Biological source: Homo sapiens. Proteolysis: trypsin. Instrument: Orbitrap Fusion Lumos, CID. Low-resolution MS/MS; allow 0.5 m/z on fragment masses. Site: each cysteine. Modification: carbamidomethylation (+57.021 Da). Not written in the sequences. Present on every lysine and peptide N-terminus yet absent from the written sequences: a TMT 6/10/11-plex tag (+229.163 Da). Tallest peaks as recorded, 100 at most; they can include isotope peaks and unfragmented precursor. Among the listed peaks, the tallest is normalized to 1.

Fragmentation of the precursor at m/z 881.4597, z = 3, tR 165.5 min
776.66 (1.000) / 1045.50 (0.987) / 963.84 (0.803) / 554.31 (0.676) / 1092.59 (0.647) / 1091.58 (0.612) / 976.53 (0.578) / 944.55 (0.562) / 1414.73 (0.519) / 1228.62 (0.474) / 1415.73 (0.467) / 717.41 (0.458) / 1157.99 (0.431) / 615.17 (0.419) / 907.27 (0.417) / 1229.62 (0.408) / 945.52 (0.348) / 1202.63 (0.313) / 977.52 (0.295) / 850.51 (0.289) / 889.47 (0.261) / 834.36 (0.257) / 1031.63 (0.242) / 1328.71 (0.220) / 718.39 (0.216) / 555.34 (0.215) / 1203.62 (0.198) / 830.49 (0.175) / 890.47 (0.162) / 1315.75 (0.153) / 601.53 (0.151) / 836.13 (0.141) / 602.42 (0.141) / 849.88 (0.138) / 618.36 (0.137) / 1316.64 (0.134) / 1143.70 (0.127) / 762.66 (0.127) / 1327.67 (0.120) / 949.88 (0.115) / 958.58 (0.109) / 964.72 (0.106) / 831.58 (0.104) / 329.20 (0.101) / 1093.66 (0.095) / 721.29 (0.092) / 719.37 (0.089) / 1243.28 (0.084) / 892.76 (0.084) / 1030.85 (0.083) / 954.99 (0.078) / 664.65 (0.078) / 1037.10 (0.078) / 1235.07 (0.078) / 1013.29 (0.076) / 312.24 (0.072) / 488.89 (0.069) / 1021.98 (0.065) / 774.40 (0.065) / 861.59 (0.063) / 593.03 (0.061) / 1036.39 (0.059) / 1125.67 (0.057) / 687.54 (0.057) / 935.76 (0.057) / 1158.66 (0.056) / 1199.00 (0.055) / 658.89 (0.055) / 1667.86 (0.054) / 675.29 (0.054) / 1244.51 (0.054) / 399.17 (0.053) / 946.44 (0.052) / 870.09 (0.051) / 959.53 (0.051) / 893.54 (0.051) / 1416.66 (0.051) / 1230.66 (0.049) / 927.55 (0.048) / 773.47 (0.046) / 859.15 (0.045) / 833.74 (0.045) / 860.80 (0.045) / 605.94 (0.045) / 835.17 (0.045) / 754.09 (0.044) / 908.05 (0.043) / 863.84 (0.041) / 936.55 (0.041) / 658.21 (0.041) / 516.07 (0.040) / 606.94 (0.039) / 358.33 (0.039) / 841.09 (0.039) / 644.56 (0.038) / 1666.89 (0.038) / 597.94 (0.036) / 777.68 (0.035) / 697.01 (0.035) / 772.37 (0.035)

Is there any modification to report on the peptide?
No, none.

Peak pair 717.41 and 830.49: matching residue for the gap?
Observed difference: 113.08. Matching residue: leucine or isoleucine (L/I). Residue mass: 113.08.

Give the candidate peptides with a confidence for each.
QMETGLSPEIVHFNLYPQPGR
P(correct): 0.99
Other contenders: n/a

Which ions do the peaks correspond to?
312.24 y(3)-NH3, 329.20 y(3), 358.33 b(1), 554.31 y(5), 555.34 y(5) isotope, 615.17 y(10)++, 618.36 b(3), 717.41 y(6), 718.39 y(6) isotope, 721.29 y(12)++, 762.66 y(20)+++, 776.66 b(12)++, 830.49 y(7), 831.58 y(7) isotope, 834.36 y(14)++, 849.88 b(13)++, 889.47 b(6), 890.47 b(6) isotope, 907.27 b(14)++, 927.55 y(8)-NH3, 944.55 y(8), 945.52 y(8) isotope, 958.58 b(7)-H2O, 963.84 b(15)++, 976.53 b(7), 977.52 b(7) isotope, 1013.29 y(18)++, 1045.50 b(16)++, 1091.58 y(9), 1157.99 b(18)++, 1202.63 b(9), 1203.62 b(9) isotope, 1228.62 y(10), 1229.62 y(10) isotope, 1315.75 b(10), 1316.64 b(10) isotope, 1327.67 y(11), 1414.73 b(11), 1415.73 b(11) isotope, 1666.89 y(14)

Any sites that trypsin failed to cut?
No, none.